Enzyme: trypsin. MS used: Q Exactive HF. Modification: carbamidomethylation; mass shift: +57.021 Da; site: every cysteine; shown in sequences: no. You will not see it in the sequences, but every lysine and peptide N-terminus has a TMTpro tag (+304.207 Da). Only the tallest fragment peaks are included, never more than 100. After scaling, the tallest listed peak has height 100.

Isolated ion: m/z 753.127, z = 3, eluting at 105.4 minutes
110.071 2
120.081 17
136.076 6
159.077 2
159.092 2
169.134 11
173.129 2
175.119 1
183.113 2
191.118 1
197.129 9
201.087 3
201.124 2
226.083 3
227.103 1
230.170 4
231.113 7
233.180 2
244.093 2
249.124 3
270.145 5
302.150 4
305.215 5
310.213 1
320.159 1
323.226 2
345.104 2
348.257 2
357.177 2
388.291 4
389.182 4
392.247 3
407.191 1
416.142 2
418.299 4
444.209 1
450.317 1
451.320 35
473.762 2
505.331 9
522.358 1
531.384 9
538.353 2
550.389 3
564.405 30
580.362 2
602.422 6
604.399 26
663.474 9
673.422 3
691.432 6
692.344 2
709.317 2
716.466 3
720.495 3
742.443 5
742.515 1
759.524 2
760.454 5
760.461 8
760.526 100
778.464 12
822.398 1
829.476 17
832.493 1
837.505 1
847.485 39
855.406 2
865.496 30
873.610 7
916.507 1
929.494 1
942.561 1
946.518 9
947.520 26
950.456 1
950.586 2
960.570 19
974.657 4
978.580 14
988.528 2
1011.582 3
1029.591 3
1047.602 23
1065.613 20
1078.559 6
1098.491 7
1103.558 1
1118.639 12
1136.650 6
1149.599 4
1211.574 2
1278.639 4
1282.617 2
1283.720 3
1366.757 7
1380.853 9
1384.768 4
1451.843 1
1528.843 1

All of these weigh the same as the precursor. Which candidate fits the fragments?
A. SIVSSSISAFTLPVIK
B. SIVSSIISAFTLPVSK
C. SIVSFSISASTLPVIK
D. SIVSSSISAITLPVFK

Answer A: SIVSSSISAFTLPVIK.

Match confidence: very strong, 99%
Identified fragments:
- 451.320: y1
- 564.405: y2
- 663.474: y3
- 760.526: y4
- 873.610: y5
- 974.657: y6
- 392.247: b1
- 505.331: b2
- 604.399: b3
- 691.432: b4
- 778.464: b5
- 865.496: b6
- 978.580: b7
- 1065.613: b8
- 1136.650: b9
- 1283.720: b10
- 1384.768: b11
- 742.515: y4-H2O
- 673.422: b4-H2O
- 760.454: b5-H2O
- 847.485: b6-H2O
- 960.570: b7-H2O
- 1047.602: b8-H2O
- 1118.639: b9-H2O
- 1366.757: b11-H2O
- 837.505: a6
- 950.586: a7
- 159.077: int SA
- 169.134: int PV-CO
- 173.129: int SI-CO
- 183.113: int SI-H2O
- 197.129: int PV
- 201.124: int SI
- 231.113: int FT-H2O
- 249.124: int FT
- 302.150: int AFT-H2O
- 310.213: int LPV
- 320.159: int AFT
- 407.191: int SAFT
- 120.081: imm F
- 305.215: cleaved tag